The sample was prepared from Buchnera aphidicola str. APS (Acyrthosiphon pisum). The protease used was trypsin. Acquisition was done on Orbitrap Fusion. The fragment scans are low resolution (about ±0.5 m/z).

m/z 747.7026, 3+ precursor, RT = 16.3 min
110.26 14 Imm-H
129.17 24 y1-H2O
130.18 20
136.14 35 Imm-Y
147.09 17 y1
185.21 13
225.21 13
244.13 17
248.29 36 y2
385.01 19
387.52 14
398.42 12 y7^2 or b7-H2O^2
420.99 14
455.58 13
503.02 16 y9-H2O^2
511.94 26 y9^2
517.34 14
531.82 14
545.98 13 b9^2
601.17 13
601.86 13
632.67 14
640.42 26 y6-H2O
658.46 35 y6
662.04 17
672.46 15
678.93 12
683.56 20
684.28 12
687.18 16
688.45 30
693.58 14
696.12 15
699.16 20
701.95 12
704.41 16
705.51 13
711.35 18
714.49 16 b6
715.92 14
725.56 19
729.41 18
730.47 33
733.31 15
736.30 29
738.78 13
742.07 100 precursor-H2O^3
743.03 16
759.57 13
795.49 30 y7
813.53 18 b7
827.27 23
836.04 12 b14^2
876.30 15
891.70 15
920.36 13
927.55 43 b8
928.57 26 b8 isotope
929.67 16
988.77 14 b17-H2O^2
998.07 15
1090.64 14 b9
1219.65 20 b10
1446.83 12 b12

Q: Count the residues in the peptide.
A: It has 19 residues.

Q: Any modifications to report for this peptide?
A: Nope.

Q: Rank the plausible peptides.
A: INRDNTVNYELNHSVSHTK
Probability: 0.99
Competing matches: none close

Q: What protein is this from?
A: Flagellar M-ring protein (fliF, P57175), residues 350 to 368.

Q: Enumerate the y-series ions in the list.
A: y1, y2, y6, y7 and y9.

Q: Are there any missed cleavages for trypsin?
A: Yes, 1; the enzyme did not cut after R3.